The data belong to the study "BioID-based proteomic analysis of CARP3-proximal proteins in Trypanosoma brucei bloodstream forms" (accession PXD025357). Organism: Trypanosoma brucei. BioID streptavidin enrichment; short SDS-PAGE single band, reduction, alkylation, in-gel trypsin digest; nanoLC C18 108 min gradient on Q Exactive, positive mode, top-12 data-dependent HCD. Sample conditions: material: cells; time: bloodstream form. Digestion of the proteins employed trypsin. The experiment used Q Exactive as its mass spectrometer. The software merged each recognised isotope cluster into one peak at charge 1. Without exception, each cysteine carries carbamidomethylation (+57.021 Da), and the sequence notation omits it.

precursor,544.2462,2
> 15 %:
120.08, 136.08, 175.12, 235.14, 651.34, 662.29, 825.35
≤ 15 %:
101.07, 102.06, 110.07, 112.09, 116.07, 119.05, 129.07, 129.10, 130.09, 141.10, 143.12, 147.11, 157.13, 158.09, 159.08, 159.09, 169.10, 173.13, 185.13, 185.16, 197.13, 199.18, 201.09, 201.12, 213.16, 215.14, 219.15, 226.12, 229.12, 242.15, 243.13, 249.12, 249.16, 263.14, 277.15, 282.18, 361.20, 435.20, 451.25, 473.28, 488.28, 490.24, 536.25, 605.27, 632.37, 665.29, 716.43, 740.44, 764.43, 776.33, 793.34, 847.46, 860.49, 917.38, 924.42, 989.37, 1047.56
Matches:
1. YVYGDEWR (prob. 99%)
PTMs: none; Chemical formula: C51H66N12O15; Precursor error: +0.7 ppm; Explained intensity: 58%; Cleavages seen: 7 of 7; Protein: Flagellar attachment zone protein 1 conserved domain-containing protein (TB927.1.4310, Q4GYE7); Residues: 956-963; Organism: Trypanosoma brucei; Precursor neutral mass: 1086.478 Da; Stretches of unproven order: none
Matched peaks:
102.06  Imm-E
112.09  Imm-R-NH3
136.08  Imm-Y
158.09  y1-NH3
159.09  Imm-W
175.12  y1
235.14  a2
263.14  b2
361.20  y2
490.24  y3
605.27  y4
662.29  y5
825.35  y6
924.42  y7